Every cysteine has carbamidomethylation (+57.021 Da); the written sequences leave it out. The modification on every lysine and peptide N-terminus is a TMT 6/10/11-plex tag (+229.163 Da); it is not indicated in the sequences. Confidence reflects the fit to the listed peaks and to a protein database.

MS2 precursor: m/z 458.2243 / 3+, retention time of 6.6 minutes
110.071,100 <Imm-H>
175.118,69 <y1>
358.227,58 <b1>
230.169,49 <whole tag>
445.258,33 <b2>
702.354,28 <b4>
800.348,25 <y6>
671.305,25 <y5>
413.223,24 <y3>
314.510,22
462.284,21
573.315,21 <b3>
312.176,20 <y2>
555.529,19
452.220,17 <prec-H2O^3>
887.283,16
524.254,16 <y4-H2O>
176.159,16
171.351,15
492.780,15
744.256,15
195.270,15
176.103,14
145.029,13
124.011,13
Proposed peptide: QSQEEETHR
Probability: 99%
Chemical formula: C52[13C]4H90N17[15N]O22; Theoretical neutral mass: 1371.6582 Da; Explained intensity: 71%; Backbone bonds with an ion: 7 of 8; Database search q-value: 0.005; Neutral mass: 1371.651 Da; Order taken from the database: none

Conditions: The peptides result from digestion with trypsin. Method used for fragmentation: HCD.